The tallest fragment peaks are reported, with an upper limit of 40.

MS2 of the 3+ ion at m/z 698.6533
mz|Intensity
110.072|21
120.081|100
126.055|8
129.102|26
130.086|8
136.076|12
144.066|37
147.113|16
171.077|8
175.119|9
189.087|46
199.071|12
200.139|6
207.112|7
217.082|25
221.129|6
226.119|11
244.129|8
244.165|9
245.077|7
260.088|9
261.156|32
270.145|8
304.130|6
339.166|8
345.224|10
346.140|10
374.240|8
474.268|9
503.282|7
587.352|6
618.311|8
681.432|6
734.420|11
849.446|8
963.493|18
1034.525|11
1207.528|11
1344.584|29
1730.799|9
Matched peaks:
* 147.113 = y1
* 261.156 = y2
* 374.240 = y3
* 503.282 = y4
* 618.311 = y5
* 1207.528 = y10
* 1344.584 = y11
* 1730.799 = y15
* 217.082 = b2
* 129.102 = y1-H2O
* 130.086 = y1-NH3
* 244.129 = y2-NH3
* 199.071 = b2-H2O
* 346.140 = b3-H2O
* 189.087 = a2
* 245.077 = internal DE
* 110.072 = imm. H
* 120.081 = imm. F
Candidate peptides: {"DTFSSLVHC[Carbamidomethyl]NDSIDEINK": 0.99}
Modified residues: carbamidomethylation on C9
Molecular formula: C87H136N24O34S
Calculated monoisotopic mass: 2092.9371 Da
Intensity explained: 64%
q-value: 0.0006
Residues whose order the peaks leave open: D1-T2, S4-V7, C9-I13

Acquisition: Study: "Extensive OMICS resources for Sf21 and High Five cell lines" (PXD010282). The study covers Spodoptera frugiperda and Trichoplusia ni. Conditions of this sample: strain: Sf21; material: cells; extract: tryptic peptides, high pH reversed-phase prefractionated; method: MaxQuant Andromeda peak list, HCD FTMS. The digesting enzyme was trypsin. The peak lists were processed by MaxQuant, which moves fragments of known charge to their 1+ m/z.